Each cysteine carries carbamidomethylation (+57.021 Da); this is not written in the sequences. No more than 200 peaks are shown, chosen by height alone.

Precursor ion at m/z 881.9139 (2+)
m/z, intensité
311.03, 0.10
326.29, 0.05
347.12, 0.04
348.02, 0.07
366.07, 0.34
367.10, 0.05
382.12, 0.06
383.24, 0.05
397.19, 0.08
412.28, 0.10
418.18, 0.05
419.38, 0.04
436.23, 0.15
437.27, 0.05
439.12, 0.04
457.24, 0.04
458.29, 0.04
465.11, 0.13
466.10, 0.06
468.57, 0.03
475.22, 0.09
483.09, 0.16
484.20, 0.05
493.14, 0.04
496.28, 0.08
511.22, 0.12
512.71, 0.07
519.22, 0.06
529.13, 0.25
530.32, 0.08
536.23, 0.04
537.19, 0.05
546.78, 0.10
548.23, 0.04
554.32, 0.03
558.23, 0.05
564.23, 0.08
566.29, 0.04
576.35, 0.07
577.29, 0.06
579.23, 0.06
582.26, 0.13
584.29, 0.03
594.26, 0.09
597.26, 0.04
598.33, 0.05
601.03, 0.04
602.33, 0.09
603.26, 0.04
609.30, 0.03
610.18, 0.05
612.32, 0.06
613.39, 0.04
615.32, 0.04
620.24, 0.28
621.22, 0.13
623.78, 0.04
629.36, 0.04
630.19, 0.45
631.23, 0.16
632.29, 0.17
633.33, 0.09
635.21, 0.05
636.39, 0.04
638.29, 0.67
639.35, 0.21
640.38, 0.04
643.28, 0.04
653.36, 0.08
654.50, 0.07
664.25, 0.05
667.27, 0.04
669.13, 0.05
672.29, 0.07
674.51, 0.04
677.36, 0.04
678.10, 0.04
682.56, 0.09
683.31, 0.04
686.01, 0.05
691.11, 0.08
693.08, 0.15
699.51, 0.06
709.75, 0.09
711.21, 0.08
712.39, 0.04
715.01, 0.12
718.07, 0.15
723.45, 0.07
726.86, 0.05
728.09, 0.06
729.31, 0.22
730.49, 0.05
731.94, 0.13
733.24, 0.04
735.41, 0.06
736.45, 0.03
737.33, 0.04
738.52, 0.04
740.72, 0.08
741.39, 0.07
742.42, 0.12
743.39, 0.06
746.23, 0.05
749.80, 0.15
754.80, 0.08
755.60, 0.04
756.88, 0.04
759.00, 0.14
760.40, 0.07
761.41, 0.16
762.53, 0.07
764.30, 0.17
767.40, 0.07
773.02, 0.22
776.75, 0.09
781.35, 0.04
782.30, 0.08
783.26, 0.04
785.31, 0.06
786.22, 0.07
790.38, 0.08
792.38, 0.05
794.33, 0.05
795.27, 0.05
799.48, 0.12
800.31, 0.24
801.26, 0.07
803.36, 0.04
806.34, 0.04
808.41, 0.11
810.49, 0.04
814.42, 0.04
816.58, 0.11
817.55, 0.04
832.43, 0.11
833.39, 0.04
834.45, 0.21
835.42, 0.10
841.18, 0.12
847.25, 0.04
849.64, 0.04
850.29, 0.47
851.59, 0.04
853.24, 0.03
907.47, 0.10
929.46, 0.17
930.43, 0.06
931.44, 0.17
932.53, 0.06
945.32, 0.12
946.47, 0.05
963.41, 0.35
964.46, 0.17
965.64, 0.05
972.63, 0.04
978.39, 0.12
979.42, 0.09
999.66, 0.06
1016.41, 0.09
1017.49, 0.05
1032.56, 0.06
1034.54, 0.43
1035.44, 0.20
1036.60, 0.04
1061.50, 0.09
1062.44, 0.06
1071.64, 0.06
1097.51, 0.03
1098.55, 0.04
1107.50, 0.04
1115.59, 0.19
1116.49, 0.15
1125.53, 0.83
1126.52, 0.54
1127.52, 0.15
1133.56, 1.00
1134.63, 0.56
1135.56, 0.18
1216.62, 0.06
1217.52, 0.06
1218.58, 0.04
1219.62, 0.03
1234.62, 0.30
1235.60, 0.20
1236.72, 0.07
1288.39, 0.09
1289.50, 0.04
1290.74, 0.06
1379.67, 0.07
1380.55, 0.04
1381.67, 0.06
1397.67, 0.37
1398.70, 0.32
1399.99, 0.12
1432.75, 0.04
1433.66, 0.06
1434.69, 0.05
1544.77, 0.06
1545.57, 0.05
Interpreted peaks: 366.07 y3+ +M[Oxidation]AE; 529.13 y4+ +Y; 630.19 y5+ +T; 729.31 y6+ +V; 800.31 y7+ +A; 929.46 y8+ +E; 1125.53 y10+ +PV; 475.22 b5+; 638.29 b6+ +Y; 735.41 b7+ +P; 834.45 b8+ +V; 963.41 b9+ +E; 1034.54 b10+ +A; 1133.56 b11+ +V; 1234.62 b12+ +T; 1397.67 b13+ +Y; 1544.77 b14+ +M[Oxidation]; 773.02 b14++; 782.30 y7-H2O+; 1107.50 y10-H2O+; 457.24 b5-H2O+; 620.24 b6-H2O+; 1016.41 b10-H2O+; 1115.59 b11-H2O+; 1216.62 b12-H2O+; 1379.67 b13-H2O+; 367.10 y3+ isotope; 530.32 y4+ isotope; 631.23 y5+ isotope; 639.35 b6+ isotope; 730.49 y6+ isotope; 736.45 b7+ isotope; 801.26 y7+ isotope; 835.42 b8+ isotope; 930.43 y8+ isotope; 964.46 b9+ isotope; 1035.44 b10+ isotope; 1126.52 y10+ isotope; 1134.63 b11+ isotope; 1235.60 b12+ isotope; 1398.70 b13+ isotope; 1545.57 b14+ isotope
Hits:
* TTKGSYPVEAVTYM[Oxidation]AE, confident, 99%
Mods: oxidation on M14
Elemental formula: C77H119N17O28S
Monoisotopic mass: 1761.8131 Da
Share of listed intensity explained: 47%
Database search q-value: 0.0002
Species: Schizosaccharomyces pombe

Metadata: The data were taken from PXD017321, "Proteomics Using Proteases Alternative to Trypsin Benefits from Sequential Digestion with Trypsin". Source organism: Schizosaccharomyces pombe OY26. Instrument = LTQ Orbitrap Elite; fragmentation = CID. The fragment scans are low resolution (about ±0.5 m/z).